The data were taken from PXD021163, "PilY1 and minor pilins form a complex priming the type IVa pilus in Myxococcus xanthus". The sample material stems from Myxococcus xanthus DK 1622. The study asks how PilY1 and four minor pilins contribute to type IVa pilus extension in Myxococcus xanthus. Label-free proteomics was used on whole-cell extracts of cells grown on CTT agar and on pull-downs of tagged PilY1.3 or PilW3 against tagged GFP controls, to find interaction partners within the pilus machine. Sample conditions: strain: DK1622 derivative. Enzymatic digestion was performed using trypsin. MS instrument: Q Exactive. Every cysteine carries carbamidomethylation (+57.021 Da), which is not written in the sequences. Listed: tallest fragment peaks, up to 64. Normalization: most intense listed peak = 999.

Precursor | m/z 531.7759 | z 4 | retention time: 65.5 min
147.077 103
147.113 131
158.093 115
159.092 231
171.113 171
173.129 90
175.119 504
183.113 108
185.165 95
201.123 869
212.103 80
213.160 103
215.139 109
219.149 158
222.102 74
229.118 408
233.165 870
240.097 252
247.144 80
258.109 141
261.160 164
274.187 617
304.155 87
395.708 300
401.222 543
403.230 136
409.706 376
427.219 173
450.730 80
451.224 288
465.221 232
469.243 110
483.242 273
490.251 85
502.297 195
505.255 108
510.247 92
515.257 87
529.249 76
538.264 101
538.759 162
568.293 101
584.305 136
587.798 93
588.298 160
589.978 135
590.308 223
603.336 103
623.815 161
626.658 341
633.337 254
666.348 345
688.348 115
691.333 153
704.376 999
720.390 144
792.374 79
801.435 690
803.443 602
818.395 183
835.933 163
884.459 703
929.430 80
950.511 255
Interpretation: VEQPGSRPWHFVAMVEVR (prob. 99%)
PTMs: none
Formula: C96H146N28O25S
Error: +0.5 ppm
Matched intensity: 51%
Bond coverage: 11 of 17
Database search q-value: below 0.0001
Protein match: Peptidase M1 membrane alanine aminopeptidase domain-containing protein (MXAN_3159, Q1D7L1)
Residues: 845-862
Observed mass: 2123.074 Da
Annotation: 175.119 y1 | 274.187 y2 | 403.230 y3 | 502.297 y4 | 633.337 y5 | 704.376 y6 | 803.443 y7 | 950.511 y8 | 835.933 y14²⁺ | 884.459 y15²⁺ | 589.978 y15³⁺ | 229.118 b2 | 158.093 y1-NH3 | 201.123 a2 | 171.113 int VA | 219.149 int FV-CO | 240.097 int EQ-H2O | 247.144 int FV | 258.109 int EQ | 401.222 int VAMV | 159.092 imm(W) | 590.308 y15³⁺ M+1